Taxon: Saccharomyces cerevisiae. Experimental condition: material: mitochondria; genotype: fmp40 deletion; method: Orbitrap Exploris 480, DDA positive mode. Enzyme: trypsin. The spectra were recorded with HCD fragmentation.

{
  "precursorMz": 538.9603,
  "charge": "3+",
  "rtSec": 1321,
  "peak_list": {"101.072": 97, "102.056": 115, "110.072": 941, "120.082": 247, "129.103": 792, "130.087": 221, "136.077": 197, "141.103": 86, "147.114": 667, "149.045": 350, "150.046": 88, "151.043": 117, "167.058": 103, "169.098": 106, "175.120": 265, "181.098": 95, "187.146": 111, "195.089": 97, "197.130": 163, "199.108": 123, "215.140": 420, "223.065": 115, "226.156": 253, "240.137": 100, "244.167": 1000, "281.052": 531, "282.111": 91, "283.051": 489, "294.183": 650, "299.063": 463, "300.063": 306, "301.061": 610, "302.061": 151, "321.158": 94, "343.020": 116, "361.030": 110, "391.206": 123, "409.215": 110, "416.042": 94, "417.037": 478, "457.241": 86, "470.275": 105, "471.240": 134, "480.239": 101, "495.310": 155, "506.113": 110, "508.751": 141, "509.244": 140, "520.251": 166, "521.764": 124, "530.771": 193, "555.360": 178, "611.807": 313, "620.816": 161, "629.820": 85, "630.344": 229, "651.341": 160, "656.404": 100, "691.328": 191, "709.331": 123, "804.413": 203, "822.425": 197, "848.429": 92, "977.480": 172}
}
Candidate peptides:
* ELGHSANIHTPTIPK, probability 0.99
Mass error: +4.0 ppm; Bond coverage: 7 of 14; From protein: ATP-dependent clpX-like chaperone, mitochondrial (MCX1, P38323); Residues: 502-516; Order not fixed by the main ion series: E1-N7, P11-T12
Fragment matches: 147.114 [y1], 244.167 [y2], 555.360 [y5], 656.404 [y6], 709.331 [b7], 822.425 [b8], 480.239 [b9(2+)], 530.771 [b10(2+)], 629.820 [b12(2+)], 129.103 [y1-H2O], 130.087 [y1-NH3], 226.156 [y2-H2O], 691.328 [b7-H2O], 804.413 [b8-H2O], 471.240 [b9-H2O(2+)], 521.764 [b10-H2O(2+)], 620.816 [b12-H2O(2+)], 102.056 [a1], 215.140 [a2], 110.072 [H immonium]